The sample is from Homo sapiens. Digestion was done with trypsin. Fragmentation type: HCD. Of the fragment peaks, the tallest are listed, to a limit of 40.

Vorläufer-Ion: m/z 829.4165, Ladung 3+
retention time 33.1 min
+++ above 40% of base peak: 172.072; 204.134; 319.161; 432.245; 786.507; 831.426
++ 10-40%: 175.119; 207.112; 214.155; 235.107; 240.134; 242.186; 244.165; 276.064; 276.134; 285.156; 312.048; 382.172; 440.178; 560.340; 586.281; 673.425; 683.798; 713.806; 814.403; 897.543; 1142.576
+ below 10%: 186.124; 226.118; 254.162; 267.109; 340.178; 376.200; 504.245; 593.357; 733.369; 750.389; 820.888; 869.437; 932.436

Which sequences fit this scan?
- (+43.01)-QLKEHAVEGDC(+57.02)DFQLLKLDGK 0.99

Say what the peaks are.
172.072 b(1)+ | 186.124 y(2)-H2O+ | 204.134 y(2)+ | 242.186 int(LK) | 267.109 int(EH) | 276.064 int(DC(+57.02)) | 276.134 int(FQ) | 285.156 b(2)+ | 319.161 y(3)+ | 340.178 b(5)++ | 432.245 y(4)+ | 504.245 int(DFQL) | 560.340 y(5)+ | 673.425 y(6)+ | 733.369 b(6)-NH3+ | 750.389 b(6)+ | 786.507 y(7)+ | 897.543 y(8)-NH3+

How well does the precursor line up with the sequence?
The deviation from the calculated m/z of 829.4163 is +0.2 ppm.

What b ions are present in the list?
b1, b2, b5 and b6.

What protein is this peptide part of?
Alpha-2-HS-glycoprotein (AHSG, P02765), residues 104 to 124.